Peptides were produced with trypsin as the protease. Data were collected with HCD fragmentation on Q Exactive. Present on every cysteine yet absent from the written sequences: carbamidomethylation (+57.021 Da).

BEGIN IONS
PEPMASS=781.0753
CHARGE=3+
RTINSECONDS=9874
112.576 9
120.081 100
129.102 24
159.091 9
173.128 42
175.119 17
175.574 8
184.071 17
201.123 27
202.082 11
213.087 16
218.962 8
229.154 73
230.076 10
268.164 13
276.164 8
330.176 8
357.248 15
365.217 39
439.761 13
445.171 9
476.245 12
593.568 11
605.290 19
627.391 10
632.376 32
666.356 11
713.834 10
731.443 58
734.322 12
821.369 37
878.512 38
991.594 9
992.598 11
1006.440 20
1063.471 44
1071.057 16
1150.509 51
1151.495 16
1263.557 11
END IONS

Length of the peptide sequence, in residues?
Number of residues: 23.

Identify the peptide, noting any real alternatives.
#1 TVPPAVPGIVFLSGGQSEEEATR: very high

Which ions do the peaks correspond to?
Imm-F (120.081), a2+ (173.128), y1+ (175.119), internal-SGG-H2O (184.071), b2+ (201.123), internal-SGG (202.082), internal-PAV (268.164), y2+ (276.164), y3-NH3+ (330.176), internal-VPPA (365.217), y4+ (476.245), y5+ (605.290), y6+ (734.322), y7+ (821.369), y9+ (1006.440), y10+ (1063.471), y21++ (1071.057), y11+ (1150.509), y12+ (1263.557)

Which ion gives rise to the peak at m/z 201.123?
m/z 201.123 corresponds to b2+, i.e. the first 2 residues (TV), charge 1+.

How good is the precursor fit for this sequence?
Calculated m/z 781.0727 implies an error of +3.4 ppm.